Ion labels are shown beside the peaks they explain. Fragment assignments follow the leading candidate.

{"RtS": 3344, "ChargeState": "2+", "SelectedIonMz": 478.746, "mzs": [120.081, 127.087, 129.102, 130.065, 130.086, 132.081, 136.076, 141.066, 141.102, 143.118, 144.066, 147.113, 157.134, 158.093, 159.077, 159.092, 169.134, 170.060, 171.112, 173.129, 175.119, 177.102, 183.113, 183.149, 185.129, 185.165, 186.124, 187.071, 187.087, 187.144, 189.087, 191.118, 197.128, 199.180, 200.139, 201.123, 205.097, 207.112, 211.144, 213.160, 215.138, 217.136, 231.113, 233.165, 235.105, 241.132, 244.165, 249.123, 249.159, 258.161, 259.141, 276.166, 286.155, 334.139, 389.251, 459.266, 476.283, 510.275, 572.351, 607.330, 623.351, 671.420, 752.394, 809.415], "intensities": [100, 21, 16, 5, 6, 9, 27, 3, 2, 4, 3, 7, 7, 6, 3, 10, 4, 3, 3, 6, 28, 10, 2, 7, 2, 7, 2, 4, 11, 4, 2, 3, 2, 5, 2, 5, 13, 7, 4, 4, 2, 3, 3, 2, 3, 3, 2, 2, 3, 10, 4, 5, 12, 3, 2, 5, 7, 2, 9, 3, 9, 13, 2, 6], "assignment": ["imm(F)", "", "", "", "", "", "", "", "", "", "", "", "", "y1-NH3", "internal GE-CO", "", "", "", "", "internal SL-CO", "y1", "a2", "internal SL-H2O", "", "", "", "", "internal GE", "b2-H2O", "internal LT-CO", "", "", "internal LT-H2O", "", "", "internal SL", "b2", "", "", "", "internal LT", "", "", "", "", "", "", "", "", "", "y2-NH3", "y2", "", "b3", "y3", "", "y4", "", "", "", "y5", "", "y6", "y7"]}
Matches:
1) FGEFSLTR (confidence 0.99)
PTMs: none; Molecular formula: C44H65N11O13; Calculated mass: 955.4763 Da; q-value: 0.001; From protein: Small ribosomal subunit protein uS19 (rpsS, A0A285C1Q3); Residues: 71-78; Observed mass: 955.477 Da; Order not shown by the fragments: none

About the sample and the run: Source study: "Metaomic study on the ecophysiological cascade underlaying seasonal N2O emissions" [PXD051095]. Sample conditions: organism: wastewater treatment plant microbial community; extract: total protein, tryptic peptides. The proteins were cleaved with trypsin. MS2 spectra: HCD, acquired on Q Exactive Plus.